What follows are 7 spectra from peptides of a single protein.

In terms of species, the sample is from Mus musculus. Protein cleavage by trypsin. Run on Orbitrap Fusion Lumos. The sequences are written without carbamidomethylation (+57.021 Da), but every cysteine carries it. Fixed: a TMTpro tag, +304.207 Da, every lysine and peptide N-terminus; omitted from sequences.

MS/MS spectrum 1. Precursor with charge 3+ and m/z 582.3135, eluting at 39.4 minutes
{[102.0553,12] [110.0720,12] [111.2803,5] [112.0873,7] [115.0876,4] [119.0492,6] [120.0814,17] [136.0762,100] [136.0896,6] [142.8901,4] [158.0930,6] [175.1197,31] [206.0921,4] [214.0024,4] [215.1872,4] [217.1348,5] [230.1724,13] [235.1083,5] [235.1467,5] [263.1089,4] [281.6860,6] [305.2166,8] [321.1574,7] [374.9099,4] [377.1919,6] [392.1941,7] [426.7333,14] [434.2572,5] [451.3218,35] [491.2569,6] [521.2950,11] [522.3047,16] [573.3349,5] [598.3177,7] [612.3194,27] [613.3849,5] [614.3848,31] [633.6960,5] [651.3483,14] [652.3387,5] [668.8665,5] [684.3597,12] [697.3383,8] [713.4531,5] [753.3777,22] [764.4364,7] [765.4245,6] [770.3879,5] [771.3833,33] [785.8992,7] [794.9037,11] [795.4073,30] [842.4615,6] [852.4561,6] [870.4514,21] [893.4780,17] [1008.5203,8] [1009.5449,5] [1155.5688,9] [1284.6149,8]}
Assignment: REFDEIELAYR (near certain)
Annotated peaks: Imm-E = 102.0553; Imm-R-NH3 = 112.0873; Imm-F = 120.0814; Imm-Y = 136.0762; y1-NH3 = 158.0930; y1 = 175.1197; int AY = 235.1083; intact tag = 305.2166; y2-NH3 = 321.1574; y3-NH3 = 392.1941; b4²⁺ = 426.7333; b5²⁺ = 491.2569; y4 = 522.3047; b2-NH3 = 573.3349; b7²⁺ = 612.3194; y5 = 651.3483; b8²⁺ = 668.8665; y6 = 764.4364; b10²⁺ = 785.8992; b4 = 852.4561; y7 = 893.4780; y9 = 1155.5688; y10 = 1284.6149
Likely co-fragmented peptide: ESYSVYVYK (3+, m/z 582.66): y1 = 451.3218; b2 = 521.2950; y2 = 614.3848; b3 = 684.3597; y3 = 713.4531; b4 = 771.3833; b5 = 870.4514

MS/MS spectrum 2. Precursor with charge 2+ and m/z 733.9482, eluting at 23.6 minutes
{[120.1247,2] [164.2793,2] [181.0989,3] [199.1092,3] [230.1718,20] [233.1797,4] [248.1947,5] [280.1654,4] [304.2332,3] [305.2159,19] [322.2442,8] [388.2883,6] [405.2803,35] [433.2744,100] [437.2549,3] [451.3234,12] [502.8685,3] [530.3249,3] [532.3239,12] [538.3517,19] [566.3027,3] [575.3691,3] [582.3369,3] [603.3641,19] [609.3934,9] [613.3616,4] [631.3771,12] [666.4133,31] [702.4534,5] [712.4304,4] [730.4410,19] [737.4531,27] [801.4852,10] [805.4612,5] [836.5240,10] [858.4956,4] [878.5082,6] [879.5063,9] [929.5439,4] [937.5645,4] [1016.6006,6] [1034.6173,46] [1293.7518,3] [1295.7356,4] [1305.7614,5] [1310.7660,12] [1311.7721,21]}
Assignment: QPTVAGASK (near certain)
Annotated peaks: int PT-H2O = 181.0989; int PT = 199.1092; intact tag = 305.2159; a1 = 405.2803; b1 = 433.2744; y1 = 451.3234; b2 = 530.3249; y2 = 538.3517; y3 = 609.3934; b3-H2O = 613.3616; b3 = 631.3771; y4 = 666.4133; a4 = 702.4534; b4-H2O = 712.4304; b4 = 730.4410; y5 = 737.4531; b5 = 801.4852; y6 = 836.5240; b6 = 858.4956; b7 = 929.5439; y7 = 937.5645; y8-H2O = 1016.6006; y8 = 1034.6173

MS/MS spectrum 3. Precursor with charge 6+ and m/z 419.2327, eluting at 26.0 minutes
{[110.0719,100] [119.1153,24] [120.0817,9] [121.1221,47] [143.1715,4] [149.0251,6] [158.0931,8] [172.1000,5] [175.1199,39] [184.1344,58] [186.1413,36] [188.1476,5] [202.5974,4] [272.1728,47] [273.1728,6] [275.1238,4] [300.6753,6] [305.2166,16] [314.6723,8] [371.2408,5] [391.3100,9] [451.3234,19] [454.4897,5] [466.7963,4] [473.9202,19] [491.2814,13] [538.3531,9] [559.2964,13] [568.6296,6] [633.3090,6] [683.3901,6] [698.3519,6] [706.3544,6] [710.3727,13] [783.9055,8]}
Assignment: DAHEKDDFHHLSVVPR (near certain)
Annotated peaks: Imm-H = 110.0719; Imm-F = 120.0817; y1-NH3 = 158.0931; y1 = 175.1199; y2 = 272.1728; int HH = 275.1238; intact tag = 305.2166; b3²⁺ = 314.6723; y3 = 371.2408; b7³⁺ = 473.9202; b2 = 491.2814; b9³⁺ = 568.6296; b7²⁺ = 710.3727; b8²⁺ = 783.9055

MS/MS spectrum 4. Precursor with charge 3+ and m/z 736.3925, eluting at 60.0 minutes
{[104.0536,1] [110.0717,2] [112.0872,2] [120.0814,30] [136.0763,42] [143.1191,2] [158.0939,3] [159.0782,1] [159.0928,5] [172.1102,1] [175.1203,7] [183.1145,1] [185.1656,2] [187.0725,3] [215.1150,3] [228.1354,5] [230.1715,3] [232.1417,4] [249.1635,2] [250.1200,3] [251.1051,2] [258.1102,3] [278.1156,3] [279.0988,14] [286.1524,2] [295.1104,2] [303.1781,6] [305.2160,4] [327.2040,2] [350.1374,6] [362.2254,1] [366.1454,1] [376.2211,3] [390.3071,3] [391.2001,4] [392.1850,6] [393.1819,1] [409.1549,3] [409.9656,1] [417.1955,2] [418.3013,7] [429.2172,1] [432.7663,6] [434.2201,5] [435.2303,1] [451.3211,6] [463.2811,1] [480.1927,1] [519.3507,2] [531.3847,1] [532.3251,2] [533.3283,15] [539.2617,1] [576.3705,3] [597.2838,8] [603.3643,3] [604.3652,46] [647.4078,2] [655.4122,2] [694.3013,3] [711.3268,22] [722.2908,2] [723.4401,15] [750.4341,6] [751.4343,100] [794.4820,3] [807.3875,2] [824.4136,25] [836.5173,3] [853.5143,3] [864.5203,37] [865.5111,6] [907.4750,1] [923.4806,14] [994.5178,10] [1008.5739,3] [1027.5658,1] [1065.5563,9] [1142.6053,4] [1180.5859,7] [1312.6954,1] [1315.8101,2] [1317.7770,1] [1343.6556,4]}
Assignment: LDAFIYDAAVLNYMAGR (near certain)
Annotated peaks: Imm-M = 104.0536; Imm-R-NH3 = 112.0872; Imm-F = 120.0814; Imm-Y = 136.0763; y1-NH3 = 158.0939; int DA-CO = 159.0782; y1 = 175.1203; int DA = 187.0725; y2-NH3 = 215.1150; int LN = 228.1354; y2 = 232.1417; int NY-CO = 250.1200; int YD-CO = 251.1051; int DAA = 258.1102; int NY = 278.1156; int YD = 279.0988; y3-NH3 = 286.1524; int YM = 295.1104; y3 = 303.1781; intact tag = 305.2160; int VLN = 327.2040; int YDA = 350.1374; a1 = 390.3071; int LNY = 391.2001; int IYD = 392.1850; int NYM = 409.1549; y4-NH3 = 417.1955; b1 = 418.3013; y4 = 434.2201; int NYMA = 480.1927; b2 = 533.3283; a3 = 576.3705; y5 = 597.2838; b3 = 604.3652; y6-NH3 = 694.3013; y6 = 711.3268; a4 = 723.4401; b4 = 751.4343; y7-NH3 = 807.3875; y7 = 824.4136; b5 = 864.5203; y8 = 923.4806; y9 = 994.5178; y10 = 1065.5563; b7 = 1142.6053; y11 = 1180.5859; y12 = 1343.6556
Likely co-fragmented peptide: TIQFVDWCPTGFK (3+, m/z 736.40): y1 = 451.3211; b2 = 519.3507; b3 = 647.4078; y3 = 655.4122; b4 = 794.4820; y5 = 853.5143; b6 = 1008.5739

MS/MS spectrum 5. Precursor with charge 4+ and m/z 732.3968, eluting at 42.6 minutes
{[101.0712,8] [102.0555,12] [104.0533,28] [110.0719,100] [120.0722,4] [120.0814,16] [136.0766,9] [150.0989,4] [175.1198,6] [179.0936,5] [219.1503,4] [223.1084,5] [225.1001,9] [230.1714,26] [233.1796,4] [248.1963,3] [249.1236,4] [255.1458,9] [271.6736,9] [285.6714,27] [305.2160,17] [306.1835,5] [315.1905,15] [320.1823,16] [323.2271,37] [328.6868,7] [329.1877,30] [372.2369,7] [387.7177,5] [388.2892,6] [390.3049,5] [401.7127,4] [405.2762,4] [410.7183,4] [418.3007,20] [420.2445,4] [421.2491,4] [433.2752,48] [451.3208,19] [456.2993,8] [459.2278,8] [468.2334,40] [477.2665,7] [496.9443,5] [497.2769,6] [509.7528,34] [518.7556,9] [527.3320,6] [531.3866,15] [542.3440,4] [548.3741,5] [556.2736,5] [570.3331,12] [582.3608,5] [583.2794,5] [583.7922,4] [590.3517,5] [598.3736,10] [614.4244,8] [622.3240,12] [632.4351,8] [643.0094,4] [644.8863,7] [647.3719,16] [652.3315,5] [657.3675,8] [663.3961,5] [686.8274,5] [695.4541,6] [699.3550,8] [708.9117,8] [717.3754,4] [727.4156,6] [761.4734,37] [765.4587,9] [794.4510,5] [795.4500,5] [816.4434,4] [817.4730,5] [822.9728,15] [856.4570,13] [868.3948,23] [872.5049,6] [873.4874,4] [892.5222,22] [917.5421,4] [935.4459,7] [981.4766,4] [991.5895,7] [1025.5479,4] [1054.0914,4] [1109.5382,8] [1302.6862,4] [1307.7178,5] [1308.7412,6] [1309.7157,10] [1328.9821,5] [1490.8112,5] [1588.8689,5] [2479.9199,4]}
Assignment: QHSYDTFVDLQKEEAALAPR (near certain)
Annotated peaks: Imm-Q = 101.0712; Imm-E = 102.0555; Imm-H = 110.0719; Imm-F = 120.0814; Imm-Y = 136.0766; y1 = 175.1198; int HS = 225.1001; int TF = 249.1236; y2-NH3 = 255.1458; b2²⁺ = 285.6714; intact tag = 305.2160; b3-H2O²⁺ = 320.1823; b3²⁺ = 329.1877; b4-H2O²⁺ = 401.7127; a1 = 405.2762; b4²⁺ = 410.7183; b1 = 433.2752; y4 = 456.2993; b5-H2O²⁺ = 459.2278; b5²⁺ = 468.2334; b6-H2O²⁺ = 509.7528; b6²⁺ = 518.7556; y5 = 527.3320; a2 = 542.3440; b2 = 570.3331; b7-H2O²⁺ = 583.2794; y6 = 598.3736; y9²⁺ = 644.8863; b3 = 657.3675; y10²⁺ = 708.9117; y7 = 727.4156; y11²⁺ = 765.4587; y12²⁺ = 822.9728; y8 = 856.4570; y13²⁺ = 872.5049; b5 = 935.4459; y16²⁺ = 1054.0914

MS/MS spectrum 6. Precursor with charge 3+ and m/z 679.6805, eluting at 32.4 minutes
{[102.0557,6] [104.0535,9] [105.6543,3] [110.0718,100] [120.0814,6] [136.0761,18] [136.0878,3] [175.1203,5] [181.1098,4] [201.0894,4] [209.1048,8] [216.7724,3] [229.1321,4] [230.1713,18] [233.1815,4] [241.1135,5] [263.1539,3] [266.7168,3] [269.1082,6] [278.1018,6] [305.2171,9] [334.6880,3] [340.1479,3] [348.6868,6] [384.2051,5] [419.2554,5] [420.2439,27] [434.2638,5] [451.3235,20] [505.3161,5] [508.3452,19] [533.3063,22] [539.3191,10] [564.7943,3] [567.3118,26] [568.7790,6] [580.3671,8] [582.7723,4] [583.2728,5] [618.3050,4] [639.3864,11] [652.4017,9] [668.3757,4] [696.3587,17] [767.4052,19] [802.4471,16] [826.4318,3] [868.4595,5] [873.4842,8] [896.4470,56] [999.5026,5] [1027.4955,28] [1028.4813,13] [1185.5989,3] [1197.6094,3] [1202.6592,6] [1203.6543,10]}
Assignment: NNYAEMHAYMGK (near certain)
Annotated peaks: Imm-E = 102.0557; Imm-M = 104.0535; Imm-H = 110.0718; Imm-Y = 136.0761; int HA-CO = 181.1098; int AE = 201.0894; int HA = 209.1048; int MH-CO = 241.1135; int MH = 269.1082; intact tag = 305.2171; int MHA = 340.1479; b1 = 419.2554; y1 = 451.3235; a2 = 505.3161; y2 = 508.3452; b2 = 533.3063; b7²⁺ = 582.7723; b7²⁺ iso1 = 583.2728; b8²⁺ = 618.3050; y3 = 639.3864; a3 = 668.3757; b3 = 696.3587; b4 = 767.4052; y4 = 802.4471; a5 = 868.4595; y5 = 873.4842; b5 = 896.4470; b6 = 1027.4955

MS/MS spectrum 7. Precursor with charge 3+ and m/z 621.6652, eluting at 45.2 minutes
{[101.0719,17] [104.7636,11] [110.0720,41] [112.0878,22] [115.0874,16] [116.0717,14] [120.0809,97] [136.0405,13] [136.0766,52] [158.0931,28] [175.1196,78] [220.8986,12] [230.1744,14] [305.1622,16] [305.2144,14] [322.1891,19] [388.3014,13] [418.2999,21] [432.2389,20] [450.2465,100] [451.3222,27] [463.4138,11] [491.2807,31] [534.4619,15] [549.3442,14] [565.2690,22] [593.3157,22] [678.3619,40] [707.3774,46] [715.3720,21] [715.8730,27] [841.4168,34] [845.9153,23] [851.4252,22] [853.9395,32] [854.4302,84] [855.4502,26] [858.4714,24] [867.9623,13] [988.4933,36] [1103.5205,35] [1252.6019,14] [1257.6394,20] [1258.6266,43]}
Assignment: EGLRDFYLDQFR (near certain)
Annotated peaks: Imm-Q = 101.0719; Imm-R-NH3 = 112.0878; Imm-F = 120.0809; Imm-Y = 136.0766; y1-NH3 = 158.0931; y1 = 175.1196; y2-NH3 = 305.1622; intact tag = 305.2144; y2 = 322.1891; y3-H2O = 432.2389; y3 = 450.2465; b2 = 491.2807; y4 = 565.2690; b7²⁺ = 593.3157; y5 = 678.3619; b9²⁺ = 707.3774; y11²⁺ = 715.3720; y11²⁺ iso1 = 715.8730; y6 = 841.4168; b5-NH3 = 858.4714; y7 = 988.4933; y8 = 1103.5205

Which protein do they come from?
Glutamate receptor ionotropic, NMDA 2B (Grin2b, Q01097).

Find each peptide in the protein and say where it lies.
DAHEKDDFHHLSVVPR (52-67), NNYAEMHAYMGK (697-708), LDAFIYDAAVLNYMAGR (726-742), REFDEIELAYR (1100-1110), EGLRDFYLDQFR (1127-1138), QHSYDTFVDLQKEEAALAPR (1301-1320), QPTVAGASK (1406-1414).

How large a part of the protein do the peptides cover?
Coverage by residue: 97 of 1482 (7%).